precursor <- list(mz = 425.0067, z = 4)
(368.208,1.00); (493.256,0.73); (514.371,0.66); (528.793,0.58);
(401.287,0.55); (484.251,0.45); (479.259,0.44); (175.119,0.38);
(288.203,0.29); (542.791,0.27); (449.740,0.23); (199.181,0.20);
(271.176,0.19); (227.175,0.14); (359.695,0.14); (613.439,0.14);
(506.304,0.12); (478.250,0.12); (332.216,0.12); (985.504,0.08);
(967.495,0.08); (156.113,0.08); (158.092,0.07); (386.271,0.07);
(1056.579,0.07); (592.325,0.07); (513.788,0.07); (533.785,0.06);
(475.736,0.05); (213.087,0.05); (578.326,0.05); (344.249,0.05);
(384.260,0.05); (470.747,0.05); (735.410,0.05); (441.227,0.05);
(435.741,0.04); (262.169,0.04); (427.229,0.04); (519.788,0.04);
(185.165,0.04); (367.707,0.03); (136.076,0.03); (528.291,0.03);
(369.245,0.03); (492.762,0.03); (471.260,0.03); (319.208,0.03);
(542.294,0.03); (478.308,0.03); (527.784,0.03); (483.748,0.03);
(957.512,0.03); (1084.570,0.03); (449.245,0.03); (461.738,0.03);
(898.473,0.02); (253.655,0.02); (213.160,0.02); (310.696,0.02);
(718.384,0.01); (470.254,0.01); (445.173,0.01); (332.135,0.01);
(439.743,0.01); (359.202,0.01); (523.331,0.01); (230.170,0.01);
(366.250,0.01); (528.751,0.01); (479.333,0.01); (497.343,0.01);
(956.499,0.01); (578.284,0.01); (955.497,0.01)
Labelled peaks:
* 175.119 = y1
* 288.203 = y2
* 401.287 = y3
* 514.371 = y4
* 613.439 = y5
* 386.271 = b1
* 523.331 = b2
* 262.169 = b2++
* 310.696 = b3++
* 735.410 = b4
* 368.208 = b4++
* 898.473 = b5
* 449.740 = b5++
* 985.504 = b6
* 493.256 = b6++
* 1084.570 = b7
* 542.791 = b7++
* 592.325 = b8++
* 158.092 = y1-NH3
* 271.176 = y2-NH3
* 384.260 = y3-NH3
* 497.343 = y4-NH3
* 506.304 = b2-NH3
* 253.655 = b2-NH3++
* 718.384 = b4-NH3
* 359.202 = b4-H2O++
* 359.695 = b4-NH3++
* 441.227 = b5-NH3++
* 967.495 = b6-H2O
* 484.251 = b6-H2O++
* 533.785 = b7-H2O++
* 957.512 = a6
* 1056.579 = a7
* 185.165 = int. VL-CO
* 199.181 = int. LL-CO
* 213.087 = int. PD
* 213.160 = int. VL
* 227.175 = int. LL
* 136.076 = Imm-Y
* 230.170 = intact tag
Best hit: [TMT6plex]-RHPDYSVVLLLR (confidence 0.99)
Elemental formula: C75[13C]4H130N21[15N]O19 | Theoretical neutral mass: 1695.9987 Da | Error: -0.6 ppm | Intensity explained: 75% | Bond coverage: 11 of 11 | Protein: Albumin (ALB, P02768) | Protein positions: 361-372 | Species: Homo sapiens | Observed mass: 1695.998 Da | Order not shown by the fragments: none

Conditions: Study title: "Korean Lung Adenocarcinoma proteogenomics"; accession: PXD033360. The sample was obtained from Homo sapiens. Recorded for this sample: material: lung tissue; clinical group: never-smoker lung adenocarcinoma without EGFR or ALK alteration; extract: tryptic peptides, high-pH reversed-phase fraction, global proteome; fraction: 9. The sample was digested using trypsin. The spectra come from Q Exactive, and fragmentation was by HCD.